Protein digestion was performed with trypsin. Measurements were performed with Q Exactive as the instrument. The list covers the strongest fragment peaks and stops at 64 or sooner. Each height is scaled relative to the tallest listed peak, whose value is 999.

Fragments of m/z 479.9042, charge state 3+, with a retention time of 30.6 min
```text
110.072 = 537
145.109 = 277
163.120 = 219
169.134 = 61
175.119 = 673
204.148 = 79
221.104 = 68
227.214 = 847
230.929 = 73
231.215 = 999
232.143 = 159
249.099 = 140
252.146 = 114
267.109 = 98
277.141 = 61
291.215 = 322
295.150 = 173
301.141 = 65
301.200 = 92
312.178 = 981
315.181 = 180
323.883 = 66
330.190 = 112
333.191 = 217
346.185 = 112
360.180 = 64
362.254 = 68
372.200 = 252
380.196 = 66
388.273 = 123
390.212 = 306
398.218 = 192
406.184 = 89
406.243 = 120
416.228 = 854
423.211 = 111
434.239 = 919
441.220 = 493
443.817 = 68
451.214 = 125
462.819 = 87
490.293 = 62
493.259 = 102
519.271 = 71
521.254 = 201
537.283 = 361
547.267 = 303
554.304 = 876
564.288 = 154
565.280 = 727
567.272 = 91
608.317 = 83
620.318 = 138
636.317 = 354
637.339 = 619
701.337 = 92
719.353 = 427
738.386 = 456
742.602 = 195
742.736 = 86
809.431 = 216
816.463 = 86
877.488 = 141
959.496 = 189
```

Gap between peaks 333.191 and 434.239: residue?
The difference is 101.048, which corresponds to threonine (T), residue mass 101.048.

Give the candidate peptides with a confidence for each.
(+144.10)-STTMATM(+15.99)LEHR
P(correct): 99%

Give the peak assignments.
{"110.07": "imm H", "145.11": "cleaved tag", "175.12": "y1", "204.15": "a1", "232.14": "b1", "249.10": "int EH-H2O", "267.11": "int EH", "295.15": "y2-NH3", "312.18": "y2", "315.18": "b2-H2O", "333.19": "b2", "380.20": "int LEH", "406.24": "a3", "416.23": "b3-H2O", "423.21": "y3-H2O", "434.24": "b3", "441.22": "y3", "537.28": "y4-NH3", "547.27": "b4-H2O", "554.30": "y4", "565.28": "b4", "608.32": "a5", "636.32": "b5", "637.34": "y5-CH4SO", "701.34": "y5", "719.35": "b6-H2O", "738.39": "y6-CH4SO", "809.43": "y7-CH4SO"}

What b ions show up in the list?
b1, b2, b3, b4 and b5.